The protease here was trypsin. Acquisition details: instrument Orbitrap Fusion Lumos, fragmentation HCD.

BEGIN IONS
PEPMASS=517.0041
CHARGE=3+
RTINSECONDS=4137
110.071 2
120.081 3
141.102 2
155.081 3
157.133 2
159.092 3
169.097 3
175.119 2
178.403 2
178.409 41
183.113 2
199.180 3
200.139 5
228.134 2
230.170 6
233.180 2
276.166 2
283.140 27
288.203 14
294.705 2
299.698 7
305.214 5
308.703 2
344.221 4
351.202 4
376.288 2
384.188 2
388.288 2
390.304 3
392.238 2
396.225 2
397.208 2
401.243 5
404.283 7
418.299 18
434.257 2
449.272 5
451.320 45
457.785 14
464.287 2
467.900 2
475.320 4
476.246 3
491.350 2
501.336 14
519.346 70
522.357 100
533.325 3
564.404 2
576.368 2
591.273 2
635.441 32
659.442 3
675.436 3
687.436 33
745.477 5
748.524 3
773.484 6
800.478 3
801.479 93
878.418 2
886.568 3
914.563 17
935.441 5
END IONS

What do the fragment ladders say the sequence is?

Precursor at m/z 517.0041 and 3+, hence neutral mass 1547.990 Da.

In the y series, reading runs from the C-terminus and begins at water plus a proton (19.018):
y1 451.320: +432.302 = K(+304.21)
y2 522.357: +71.037 = A
y3 635.441: +113.084 = L/I
y4 748.524: +113.083 = L/I
Last y ion to whole peptide (MH+): 800.47 = an unread stretch

b series from the N-terminal end, starting value H+ (1.007):
b1 418.299: +417.292 = L/I with the terminal +304.21
b2 519.346: +101.047 = T
b4 687.436: +168.090 = maybe A + P; order not shown
b5 801.479: +114.043 = N
b6 914.563: +113.084 = L/I
MH+ minus water minus the last b ion: 616.42 = an unread stretch

Result: (tmtpro)-LT[gap 168.090]NLLAK(tmtpro), incomplete where a mass is shown. I and L are not distinguished.

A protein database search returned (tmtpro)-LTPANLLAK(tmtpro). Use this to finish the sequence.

PA accounts for the 168.090 gap (calc. 168.090).
Calculated mass 1547.990 Da; observed 1547.990 Da.

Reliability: 0.99
Fragment ions: [(451.320, "y1"), (522.357, "y2"), (635.441, "y3"), (748.524, "y4"), (344.221, "y7 3+"), (418.299, "b1"), (519.346, "b2"), (687.436, "b4"), (801.479, "b5"), (914.563, "b6"), (501.336, "b2-H2O"), (390.304, "a1"), (491.350, "a2"), (659.442, "a4"), (773.484, "a5"), (886.568, "a6"), (141.102, "internal PA-CO"), (169.097, "internal PA"), (200.139, "internal NL-CO"), (228.134, "internal NL"), (283.140, "internal PAN"), (384.188, "internal TPAN"), (396.225, "internal PANL"), (305.214, "tag ion")]